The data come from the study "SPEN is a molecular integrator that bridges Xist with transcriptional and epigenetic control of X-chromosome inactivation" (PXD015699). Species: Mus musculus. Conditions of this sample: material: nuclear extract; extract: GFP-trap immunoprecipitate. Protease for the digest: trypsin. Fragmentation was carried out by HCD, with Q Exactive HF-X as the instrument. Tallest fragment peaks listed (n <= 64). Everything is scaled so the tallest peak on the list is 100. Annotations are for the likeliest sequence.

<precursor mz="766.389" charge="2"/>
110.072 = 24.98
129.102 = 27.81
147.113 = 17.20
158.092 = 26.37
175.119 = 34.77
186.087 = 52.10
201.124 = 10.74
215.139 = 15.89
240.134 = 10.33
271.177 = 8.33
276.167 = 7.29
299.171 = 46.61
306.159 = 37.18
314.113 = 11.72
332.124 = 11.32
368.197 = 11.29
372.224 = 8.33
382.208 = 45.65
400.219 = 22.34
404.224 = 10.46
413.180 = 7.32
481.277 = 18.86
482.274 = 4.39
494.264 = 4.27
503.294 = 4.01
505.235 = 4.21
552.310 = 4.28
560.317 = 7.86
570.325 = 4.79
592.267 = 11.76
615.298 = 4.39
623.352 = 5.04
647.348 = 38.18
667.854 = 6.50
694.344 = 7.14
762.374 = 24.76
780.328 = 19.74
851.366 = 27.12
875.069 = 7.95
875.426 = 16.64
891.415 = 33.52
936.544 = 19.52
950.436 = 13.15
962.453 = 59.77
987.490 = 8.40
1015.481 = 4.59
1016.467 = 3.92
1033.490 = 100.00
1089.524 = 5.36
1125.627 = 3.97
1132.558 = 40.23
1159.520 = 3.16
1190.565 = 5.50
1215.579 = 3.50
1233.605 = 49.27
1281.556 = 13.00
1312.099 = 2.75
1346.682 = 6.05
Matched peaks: 1033.490 = y10 | 962.453 = y9 | 186.087 = b2 | 1233.605 = y12 | 299.171 = b3 | 382.208 = b4-H2O | 1132.558 = y11 | 647.348 = y6 | 175.119 = y1 | 891.415 = y8 | 158.092 = a2 | 762.374 = y7 | 400.219 = b4 | 481.277 = b5-H2O | 215.139 = internal-LT | 201.124 = internal-TV | 404.224 = y3 | 372.224 = a4 | 271.177 = a3 | 560.317 = y5 | 276.167 = y2 | 1346.682 = y13 | 623.352 = b7-H2O | 570.325 = b6 | 1015.481 = y10-H2O | 552.310 = b6-H2O | 503.294 = y4 | 1016.467 = y10-NH3
Best hit: NALTVAAEDSGVQTR
Estimated probability: 99%
Modified residues: none; Molecular formula: C62H106N20O25; Calculated mass: 1530.7638 Da; Intensity explained: 66%; Backbone bonds with an ion: 13 of 14; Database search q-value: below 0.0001; Source protein: Supervillin (Svil, Q8K4L3); Location: 911-925; Species: Mus musculus; Stretches of unproven order: N1-A2